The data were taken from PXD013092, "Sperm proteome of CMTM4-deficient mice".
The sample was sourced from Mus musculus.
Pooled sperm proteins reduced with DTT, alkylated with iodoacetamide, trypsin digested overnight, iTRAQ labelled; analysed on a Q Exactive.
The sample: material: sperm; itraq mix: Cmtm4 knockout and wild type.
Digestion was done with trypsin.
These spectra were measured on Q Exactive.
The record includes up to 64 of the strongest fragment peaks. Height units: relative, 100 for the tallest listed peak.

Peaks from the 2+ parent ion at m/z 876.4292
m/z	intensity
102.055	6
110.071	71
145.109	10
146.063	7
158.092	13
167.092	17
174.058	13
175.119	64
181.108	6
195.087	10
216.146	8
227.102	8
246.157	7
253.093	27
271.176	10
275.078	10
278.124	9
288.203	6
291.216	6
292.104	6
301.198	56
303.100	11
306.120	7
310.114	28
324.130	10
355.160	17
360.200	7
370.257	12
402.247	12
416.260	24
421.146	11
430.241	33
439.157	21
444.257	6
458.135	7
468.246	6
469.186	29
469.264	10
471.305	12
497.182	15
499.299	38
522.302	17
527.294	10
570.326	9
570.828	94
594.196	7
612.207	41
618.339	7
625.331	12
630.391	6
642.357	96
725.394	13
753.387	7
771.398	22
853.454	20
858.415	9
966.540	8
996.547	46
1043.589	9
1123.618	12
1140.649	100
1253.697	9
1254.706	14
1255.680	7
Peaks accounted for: 175.119 -> y1 | 288.203 -> y2 | 416.260 -> y3 | 642.357 -> y5 | 771.398 -> y6 | 1043.589 -> y7 | 522.302 -> y7^2 | 1140.649 -> y8 | 570.828 -> y8^2 | 1255.680 -> y9 | 174.058 -> b1 | 303.100 -> b2 | 497.182 -> b4 | 612.207 -> b5 | 158.092 -> y1-NH3 | 271.176 -> y2-NH3 | 527.294 -> y4-H2O | 625.331 -> y5-NH3 | 753.387 -> y6-H2O | 1123.618 -> y8-NH3 | 594.196 -> b5-H2O | 146.063 -> a1 | 469.186 -> a4 | 167.092 -> int GH-CO | 195.087 -> int GH | 227.102 -> int EP | 253.093 -> int HD | 306.120 -> int EGH-H2O | 310.114 -> int GHD | 324.130 -> int EGH | 355.160 -> int PEQ | 370.257 -> int PK(+144.10) | 402.247 -> int K(+144.10)E | 439.157 -> int EGHD | 468.246 -> int PEQL | 499.299 -> int PK(+144.10)E | 725.394 -> int PK(+144.10)EPE | 853.454 -> int PK(+144.10)EPEQ | 102.055 -> Imm-E | 110.071 -> Imm-H | 145.109 -> whole tag
Candidate: (+42.01)-MEGHDPK(+144.10)EPEQLR - 99%
Modified residues: acetylation on the N-terminus and an iTRAQ 4-plex tag on K7; Elemental formula: C71[13C]3H118N21[15N]O25S; Calculated monoisotopic mass: 1750.8430 Da; Error: +0.5 ppm; Share of listed intensity explained: 76%; Cleavages seen: 10 of 12; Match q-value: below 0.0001; Species: Mus musculus; Residues the ladder does not order: G3-H4, P9-E10